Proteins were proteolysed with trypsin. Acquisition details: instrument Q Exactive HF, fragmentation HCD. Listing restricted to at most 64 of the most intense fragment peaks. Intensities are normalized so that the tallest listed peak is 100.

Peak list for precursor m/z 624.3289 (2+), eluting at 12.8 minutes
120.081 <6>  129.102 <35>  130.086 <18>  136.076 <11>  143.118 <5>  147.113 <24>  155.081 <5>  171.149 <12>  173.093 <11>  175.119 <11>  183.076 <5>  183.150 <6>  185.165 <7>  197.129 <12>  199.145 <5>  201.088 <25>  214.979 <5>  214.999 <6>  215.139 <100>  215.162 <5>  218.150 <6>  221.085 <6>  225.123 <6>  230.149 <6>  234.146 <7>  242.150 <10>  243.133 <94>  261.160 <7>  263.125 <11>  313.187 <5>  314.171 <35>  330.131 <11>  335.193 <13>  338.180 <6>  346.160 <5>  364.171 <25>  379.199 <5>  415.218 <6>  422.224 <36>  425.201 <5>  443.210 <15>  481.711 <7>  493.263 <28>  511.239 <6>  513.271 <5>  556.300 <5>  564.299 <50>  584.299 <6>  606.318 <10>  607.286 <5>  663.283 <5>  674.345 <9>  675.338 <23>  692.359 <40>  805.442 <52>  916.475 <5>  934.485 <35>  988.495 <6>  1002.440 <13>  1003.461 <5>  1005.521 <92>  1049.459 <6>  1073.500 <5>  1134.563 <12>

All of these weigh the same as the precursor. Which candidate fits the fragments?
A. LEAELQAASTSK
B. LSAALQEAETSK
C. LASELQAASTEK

(A)
b and y ion matches: 15 for A, 4 for B and 3 for C.

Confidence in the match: 99%
Assigned peaks: 215.139 = a(2) | 243.133 = b(2) | 1005.521 = y(10) | 805.442 = y(8) | 564.299 = y(6) | 692.359 = y(7) | 422.224 = y(4) | 934.485 = y(9) | 129.102 = y(1)-H2O | 314.171 = b(3) | 493.263 = y(5) | 201.088 = internal-EA | 147.113 = y(1) | 130.086 = y(1)-NH3 | 443.210 = b(4) | 335.193 = y(3) | 1134.563 = y(11) | 173.093 = internal-EA-CO | 330.131 = internal-EAE | 242.150 = internal-LQ | 674.345 = y(7)-H2O | 234.146 = y(2) | 225.123 = b(2)-H2O | 415.218 = a(4) | 988.495 = y(10)-NH3 | 183.076 = internal-EA-H2O | 916.475 = y(9)-H2O | 425.201 = b(4)-H2O | 556.300 = b(5) | 313.187 = internal-LQA